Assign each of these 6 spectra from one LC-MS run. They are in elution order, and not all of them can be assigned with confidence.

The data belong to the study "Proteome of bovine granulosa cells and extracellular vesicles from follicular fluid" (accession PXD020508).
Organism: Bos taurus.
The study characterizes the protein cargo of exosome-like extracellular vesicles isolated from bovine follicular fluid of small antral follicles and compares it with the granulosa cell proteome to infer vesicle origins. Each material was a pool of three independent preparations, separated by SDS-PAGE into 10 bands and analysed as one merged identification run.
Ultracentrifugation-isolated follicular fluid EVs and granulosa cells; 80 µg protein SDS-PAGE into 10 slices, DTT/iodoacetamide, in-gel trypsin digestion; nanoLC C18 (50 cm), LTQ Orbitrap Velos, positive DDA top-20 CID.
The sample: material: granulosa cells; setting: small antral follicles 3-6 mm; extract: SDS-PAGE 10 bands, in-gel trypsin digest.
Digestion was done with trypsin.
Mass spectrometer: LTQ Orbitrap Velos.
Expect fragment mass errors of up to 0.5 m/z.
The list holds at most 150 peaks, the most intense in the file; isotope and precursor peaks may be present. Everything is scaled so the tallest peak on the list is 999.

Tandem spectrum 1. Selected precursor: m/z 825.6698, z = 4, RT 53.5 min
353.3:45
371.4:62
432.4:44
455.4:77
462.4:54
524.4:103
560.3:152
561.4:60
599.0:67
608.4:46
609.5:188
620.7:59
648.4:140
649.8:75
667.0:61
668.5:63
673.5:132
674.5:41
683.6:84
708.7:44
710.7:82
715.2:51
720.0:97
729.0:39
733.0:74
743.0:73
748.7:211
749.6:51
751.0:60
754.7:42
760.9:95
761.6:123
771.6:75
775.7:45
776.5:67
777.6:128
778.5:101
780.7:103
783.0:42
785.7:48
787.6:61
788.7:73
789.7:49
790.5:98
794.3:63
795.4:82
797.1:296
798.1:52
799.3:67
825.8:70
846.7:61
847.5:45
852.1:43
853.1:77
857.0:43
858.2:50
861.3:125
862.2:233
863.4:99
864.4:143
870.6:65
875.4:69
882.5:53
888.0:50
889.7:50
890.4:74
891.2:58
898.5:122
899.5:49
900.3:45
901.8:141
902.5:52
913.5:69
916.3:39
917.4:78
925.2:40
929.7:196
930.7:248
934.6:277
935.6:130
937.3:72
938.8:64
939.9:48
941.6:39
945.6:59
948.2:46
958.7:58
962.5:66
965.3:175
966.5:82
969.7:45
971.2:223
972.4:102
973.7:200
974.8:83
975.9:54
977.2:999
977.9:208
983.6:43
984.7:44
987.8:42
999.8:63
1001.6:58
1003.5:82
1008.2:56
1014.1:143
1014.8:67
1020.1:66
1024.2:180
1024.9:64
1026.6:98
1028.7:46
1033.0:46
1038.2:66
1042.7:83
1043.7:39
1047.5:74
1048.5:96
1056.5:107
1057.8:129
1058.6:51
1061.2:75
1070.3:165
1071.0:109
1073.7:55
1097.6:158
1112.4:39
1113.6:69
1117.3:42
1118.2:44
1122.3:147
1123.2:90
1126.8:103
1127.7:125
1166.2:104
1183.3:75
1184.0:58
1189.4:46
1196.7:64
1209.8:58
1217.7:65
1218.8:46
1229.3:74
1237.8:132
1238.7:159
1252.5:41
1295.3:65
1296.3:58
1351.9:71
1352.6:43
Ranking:
1. KIEPELDGSSPVTSHDSSTNGLINFIKQER via the M+1 peak (50%)
2. KIEPELDGSSPVTSHDSSTN(deam)GLINFIKQER (40%)
Peak labels (best match): {"977.2": "y27 3+", "934.6": "y7", "748.7": "y20 3+", "973.7": "y17 2+", "609.5": "y10 2+", "1024.2": "y18 2+", "1070.3": "b21 2+", "560.3": "y4", "1122.3": "y20 2+", "901.8": "y25 3+", "673.5": "y5", "1237.8": "y23 2+", "935.6": "y7 13C", "1057.8": "y29 3+", "777.6": "y21 3+", "861.3": "y15 2+", "1056.5": "b10", "1126.8": "b22 2+", "524.4": "y8 2+", "1217.7": "y10", "561.4": "y4 13C", "882.5": "b8", "1218.8": "y10 13C", "969.7": "b9", "432.4": "y3", "674.5": "y5 13C"}

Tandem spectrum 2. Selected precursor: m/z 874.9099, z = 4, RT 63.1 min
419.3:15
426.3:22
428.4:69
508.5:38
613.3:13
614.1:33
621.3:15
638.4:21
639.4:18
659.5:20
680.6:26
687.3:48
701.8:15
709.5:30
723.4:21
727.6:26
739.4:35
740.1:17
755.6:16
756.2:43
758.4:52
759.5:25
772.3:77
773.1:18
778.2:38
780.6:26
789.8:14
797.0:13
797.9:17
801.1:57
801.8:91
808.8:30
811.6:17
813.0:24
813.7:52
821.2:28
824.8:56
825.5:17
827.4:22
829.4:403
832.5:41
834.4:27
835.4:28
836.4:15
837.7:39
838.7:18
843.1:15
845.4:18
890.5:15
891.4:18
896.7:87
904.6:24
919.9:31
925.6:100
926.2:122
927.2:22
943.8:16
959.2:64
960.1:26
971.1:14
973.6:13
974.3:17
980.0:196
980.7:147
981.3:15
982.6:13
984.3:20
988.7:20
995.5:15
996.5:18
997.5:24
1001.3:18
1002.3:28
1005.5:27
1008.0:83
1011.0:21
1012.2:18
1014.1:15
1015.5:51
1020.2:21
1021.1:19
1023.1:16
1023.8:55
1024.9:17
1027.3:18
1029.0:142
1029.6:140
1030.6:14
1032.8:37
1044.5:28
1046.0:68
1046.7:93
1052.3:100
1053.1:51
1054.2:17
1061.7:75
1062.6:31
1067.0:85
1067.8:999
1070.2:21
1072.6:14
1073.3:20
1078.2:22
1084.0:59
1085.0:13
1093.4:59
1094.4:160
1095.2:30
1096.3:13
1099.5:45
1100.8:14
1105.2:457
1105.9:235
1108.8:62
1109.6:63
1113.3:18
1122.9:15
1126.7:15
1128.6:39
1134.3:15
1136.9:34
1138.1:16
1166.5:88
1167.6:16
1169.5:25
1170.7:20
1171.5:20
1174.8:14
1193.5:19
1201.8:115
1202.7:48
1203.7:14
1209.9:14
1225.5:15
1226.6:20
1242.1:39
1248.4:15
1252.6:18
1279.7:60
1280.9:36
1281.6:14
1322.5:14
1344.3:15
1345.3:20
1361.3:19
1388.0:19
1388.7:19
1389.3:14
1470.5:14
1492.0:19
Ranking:
1. ALIDM(ox)YSEGVADLGEM(diox)IMHFPLC(cam)PPAEKDAK (55%)
2. ALIDM(ox)YSEGVADLGEMIM(diox)HFPLC(cam)PPAEKDAK (35%)
3. anything else (10%)
Peak labels (best match): {"1105.2": "y29 3+", "980.0": "y26 3+", "1029.0": "y27 3+", "1201.8": "y21 2+", "925.6": "y25 3+", "1052.3": "y18 2+", "801.8": "y21 3+", "1166.5": "b11", "896.7": "y24 3+", "959.2": "y16 2+", "1279.7": "y23 2+", "758.4": "y7", "1015.5": "y9", "1128.6": "y10", "759.5": "y7 13C", "997.5": "y9-H2O", "723.4": "b6", "1167.6": "b11 13C"}

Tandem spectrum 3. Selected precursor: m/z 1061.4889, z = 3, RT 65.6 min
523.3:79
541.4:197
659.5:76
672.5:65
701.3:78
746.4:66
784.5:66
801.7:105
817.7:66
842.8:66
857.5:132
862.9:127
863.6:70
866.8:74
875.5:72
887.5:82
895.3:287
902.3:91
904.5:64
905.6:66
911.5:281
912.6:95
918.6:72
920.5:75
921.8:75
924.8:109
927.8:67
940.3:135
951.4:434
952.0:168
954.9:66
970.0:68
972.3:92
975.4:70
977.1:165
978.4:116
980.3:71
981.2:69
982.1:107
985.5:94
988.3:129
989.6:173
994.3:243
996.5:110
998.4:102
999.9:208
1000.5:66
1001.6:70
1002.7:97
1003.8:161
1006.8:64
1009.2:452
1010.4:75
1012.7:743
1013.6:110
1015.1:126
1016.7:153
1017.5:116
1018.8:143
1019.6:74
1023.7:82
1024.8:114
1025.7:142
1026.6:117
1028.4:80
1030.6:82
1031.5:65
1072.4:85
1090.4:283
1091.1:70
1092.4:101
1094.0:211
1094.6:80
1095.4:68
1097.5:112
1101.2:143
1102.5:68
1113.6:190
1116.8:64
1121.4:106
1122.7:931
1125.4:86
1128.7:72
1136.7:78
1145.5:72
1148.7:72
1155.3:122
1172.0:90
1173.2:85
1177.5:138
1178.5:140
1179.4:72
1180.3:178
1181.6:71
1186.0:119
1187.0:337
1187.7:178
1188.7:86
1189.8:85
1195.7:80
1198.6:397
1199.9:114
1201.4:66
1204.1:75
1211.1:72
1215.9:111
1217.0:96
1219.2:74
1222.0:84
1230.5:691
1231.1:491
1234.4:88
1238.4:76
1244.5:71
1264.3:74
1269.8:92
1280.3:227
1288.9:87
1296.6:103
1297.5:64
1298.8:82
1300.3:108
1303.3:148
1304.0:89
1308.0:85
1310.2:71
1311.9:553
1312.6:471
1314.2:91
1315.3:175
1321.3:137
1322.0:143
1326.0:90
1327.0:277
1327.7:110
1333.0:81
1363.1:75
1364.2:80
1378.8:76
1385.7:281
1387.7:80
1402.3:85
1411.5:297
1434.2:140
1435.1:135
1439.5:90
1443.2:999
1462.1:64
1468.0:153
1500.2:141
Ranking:
1. ALIDM(ox)YSEGVADLGEM(diox)IMHFPLC(cam)PPAEK (65%)
2. ALIDM(ox)YSEGVADLGEMIM(diox)HFPLC(cam)PPAEK (25%)
Peak labels (best match): {"1443.2": "y25 2+", "1122.7": "y20 2+", "1230.5": "y22 2+", "1311.9": "y23 2+", "1009.2": "y17 2+", "951.4": "y16 2+", "1187.0": "y21 2+", "895.3": "y15 2+", "911.5": "y8", "1385.7": "y24 2+", "541.4": "y5", "996.5": "b9", "912.6": "y8 13C", "1195.7": "y10", "1136.7": "b20 2+", "701.3": "y6"}

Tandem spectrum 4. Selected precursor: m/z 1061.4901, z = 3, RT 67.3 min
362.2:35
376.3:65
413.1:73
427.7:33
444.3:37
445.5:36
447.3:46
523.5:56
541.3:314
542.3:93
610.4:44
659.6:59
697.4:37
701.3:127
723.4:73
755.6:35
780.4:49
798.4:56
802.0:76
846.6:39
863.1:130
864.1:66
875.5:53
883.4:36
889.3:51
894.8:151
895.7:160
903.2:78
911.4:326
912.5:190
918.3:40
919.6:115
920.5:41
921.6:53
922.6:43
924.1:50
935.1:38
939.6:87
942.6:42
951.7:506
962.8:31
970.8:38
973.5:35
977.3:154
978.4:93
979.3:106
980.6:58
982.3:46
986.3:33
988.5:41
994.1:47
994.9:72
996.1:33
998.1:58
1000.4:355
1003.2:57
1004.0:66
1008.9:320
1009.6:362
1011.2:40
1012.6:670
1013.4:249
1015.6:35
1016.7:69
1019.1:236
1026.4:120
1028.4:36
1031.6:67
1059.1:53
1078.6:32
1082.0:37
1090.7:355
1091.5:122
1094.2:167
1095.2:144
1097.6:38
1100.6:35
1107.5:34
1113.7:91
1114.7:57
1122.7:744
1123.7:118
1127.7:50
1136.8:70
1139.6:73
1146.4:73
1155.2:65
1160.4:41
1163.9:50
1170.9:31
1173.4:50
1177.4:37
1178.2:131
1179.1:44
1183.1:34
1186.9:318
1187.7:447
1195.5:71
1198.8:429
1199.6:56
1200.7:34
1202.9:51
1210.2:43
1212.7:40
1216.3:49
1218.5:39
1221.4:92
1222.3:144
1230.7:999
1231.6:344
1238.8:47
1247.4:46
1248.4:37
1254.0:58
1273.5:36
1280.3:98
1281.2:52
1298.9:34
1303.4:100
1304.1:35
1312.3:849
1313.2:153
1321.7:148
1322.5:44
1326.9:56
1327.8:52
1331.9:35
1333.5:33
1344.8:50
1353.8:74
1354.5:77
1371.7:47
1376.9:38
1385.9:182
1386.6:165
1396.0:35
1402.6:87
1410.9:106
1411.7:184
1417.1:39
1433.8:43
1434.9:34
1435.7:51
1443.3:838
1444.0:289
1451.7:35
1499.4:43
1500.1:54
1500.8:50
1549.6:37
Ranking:
1. ALIDM(ox)YSEGVADLGEM(diox)IMHFPLC(cam)PPAEK (50%)
2. ALIDM(ox)YSEGVADLGEMIM(diox)HFPLC(cam)PPAEK (40%)
Peak labels (best match): {"1230.7": "y22 2+", "1312.3": "y23 2+", "1443.3": "y25 2+", "1122.7": "y20 2+", "951.7": "y16 2+", "1000.4": "y26 3+", "911.4": "y8", "1008.9": "y17 2+", "1186.9": "y21 2+", "541.3": "y5", "912.5": "y8 13C", "1385.9": "y24 2+", "1094.2": "y19 2+", "894.8": "y15 2+", "1321.7": "b23 2+", "1178.2": "y21-H2O 2+", "701.3": "y6", "542.3": "y5 13C", "1113.7": "y20-H2O 2+", "939.6": "b8", "723.4": "b6", "1195.5": "y10", "444.3": "y4", "1451.7": "b14"}

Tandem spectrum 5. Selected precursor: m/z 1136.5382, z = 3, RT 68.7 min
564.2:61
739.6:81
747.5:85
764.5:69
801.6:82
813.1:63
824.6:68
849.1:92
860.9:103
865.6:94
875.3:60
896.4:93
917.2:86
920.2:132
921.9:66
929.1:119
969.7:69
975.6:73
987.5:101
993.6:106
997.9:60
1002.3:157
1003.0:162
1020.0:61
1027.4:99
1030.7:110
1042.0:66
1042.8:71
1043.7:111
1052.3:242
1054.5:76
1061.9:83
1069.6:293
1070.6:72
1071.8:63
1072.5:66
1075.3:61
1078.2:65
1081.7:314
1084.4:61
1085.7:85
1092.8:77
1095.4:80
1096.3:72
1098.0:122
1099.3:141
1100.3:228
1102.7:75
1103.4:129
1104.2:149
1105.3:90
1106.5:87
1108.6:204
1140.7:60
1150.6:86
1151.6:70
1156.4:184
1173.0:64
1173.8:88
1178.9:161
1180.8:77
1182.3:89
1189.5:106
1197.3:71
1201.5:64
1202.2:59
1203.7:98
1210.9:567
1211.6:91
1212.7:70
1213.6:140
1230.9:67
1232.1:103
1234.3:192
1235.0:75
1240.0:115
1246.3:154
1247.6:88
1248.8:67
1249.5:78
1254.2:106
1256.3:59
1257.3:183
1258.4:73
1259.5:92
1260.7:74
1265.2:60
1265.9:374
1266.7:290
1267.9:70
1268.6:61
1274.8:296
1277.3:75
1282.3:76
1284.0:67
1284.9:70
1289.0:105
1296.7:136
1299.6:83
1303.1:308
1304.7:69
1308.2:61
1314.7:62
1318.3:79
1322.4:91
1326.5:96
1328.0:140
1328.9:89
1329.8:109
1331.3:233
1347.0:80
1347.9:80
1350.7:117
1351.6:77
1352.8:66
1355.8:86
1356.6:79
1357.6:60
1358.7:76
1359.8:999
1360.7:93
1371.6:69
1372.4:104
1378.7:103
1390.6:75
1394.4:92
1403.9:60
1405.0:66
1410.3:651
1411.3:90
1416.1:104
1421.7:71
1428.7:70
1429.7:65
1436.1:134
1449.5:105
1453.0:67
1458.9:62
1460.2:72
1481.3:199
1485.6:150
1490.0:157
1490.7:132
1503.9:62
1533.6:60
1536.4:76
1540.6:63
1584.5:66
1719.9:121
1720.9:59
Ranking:
1. LADQ(deam)C(cam)TGLQGFLVFHSFGGGTGSGFTSLLM(ox)ER (55%)
2. LADQC(cam)TGLQGFLVFHSFGGGTGSGFTSLLM(ox)ER via the M+1 peak (25%)
3. LADQC(cam)TGLQ(deam)GFLVFHSFGGGTGSGFTSLLM(ox)ER (10%)
Peak labels (best match): {"1359.8": "y26 2+", "1410.3": "y27 2+", "1210.9": "y23 2+", "1265.9": "y24-H2O 2+ or y24-NH3 2+", "1274.8": "y24 2+", "1069.6": "y9", "1052.3": "y20 2+ or y9-NH3", "1331.3": "y25 2+", "1108.6": "y21 2+", "1156.4": "y10", "1490.0": "y28 2+", "1002.3": "y19 2+", "1485.6": "y15", "1213.6": "y11", "1098.0": "b21 2+", "1719.9": "y17", "929.1": "y18 2+", "1027.4": "b10-H2O", "865.6": "y7", "1182.3": "y22 2+", "1070.6": "y9 13C", "1428.7": "y14", "1371.6": "y13", "1429.7": "y14 13C", "564.2": "y4", "1533.6": "b14-H2O", "1720.9": "y17 13C"}

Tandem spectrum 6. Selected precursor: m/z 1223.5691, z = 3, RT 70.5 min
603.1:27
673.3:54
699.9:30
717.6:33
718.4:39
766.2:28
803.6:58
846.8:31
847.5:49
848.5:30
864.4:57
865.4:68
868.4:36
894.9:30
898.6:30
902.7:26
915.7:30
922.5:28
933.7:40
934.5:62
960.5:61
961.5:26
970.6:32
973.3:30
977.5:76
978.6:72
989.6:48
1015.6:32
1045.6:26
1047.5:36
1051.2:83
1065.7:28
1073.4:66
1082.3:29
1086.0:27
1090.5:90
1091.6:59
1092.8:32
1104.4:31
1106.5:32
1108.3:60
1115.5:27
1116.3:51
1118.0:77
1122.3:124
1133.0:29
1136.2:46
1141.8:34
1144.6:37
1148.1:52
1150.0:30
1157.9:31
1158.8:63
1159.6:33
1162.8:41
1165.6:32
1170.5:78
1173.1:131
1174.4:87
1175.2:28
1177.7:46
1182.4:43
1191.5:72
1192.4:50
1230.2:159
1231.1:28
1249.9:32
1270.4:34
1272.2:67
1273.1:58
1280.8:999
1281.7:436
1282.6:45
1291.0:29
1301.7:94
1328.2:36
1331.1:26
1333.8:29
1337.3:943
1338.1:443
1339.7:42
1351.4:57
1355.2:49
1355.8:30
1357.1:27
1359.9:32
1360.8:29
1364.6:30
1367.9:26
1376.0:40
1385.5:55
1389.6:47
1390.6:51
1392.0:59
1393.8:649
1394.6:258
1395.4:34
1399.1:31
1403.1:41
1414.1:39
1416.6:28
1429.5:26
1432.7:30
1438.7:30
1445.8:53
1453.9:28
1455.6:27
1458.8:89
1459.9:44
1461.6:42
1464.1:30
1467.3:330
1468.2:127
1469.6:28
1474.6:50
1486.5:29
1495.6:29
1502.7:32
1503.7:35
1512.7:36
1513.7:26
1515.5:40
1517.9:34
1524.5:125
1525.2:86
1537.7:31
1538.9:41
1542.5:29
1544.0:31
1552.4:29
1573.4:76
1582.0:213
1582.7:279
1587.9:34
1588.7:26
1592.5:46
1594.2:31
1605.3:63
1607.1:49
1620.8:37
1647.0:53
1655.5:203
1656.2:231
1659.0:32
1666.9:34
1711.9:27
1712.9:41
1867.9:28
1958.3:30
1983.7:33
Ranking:
1. SGTIFDNFLITNDEAYAEEFGNETWGVTKAAEK via the M+1 peak (85%)
2. anything else (15%)
Peak labels: {"1280.8": "y23 2+", "1337.3": "y24 2+", "1393.8": "y25 2+", "1467.3": "y26 2+", "1582.0": "y28 2+", "1655.5": "y29 2+", "1230.2": "y22 2+", "1173.1": "y21 2+", "1524.5": "y27 2+", "1090.5": "y10", "1051.2": "y19 2+", "803.6": "y8", "1390.6": "y13", "989.6": "y9", "1666.9": "y15", "1537.7": "y14", "1438.7": "b13", "1333.8": "y12"}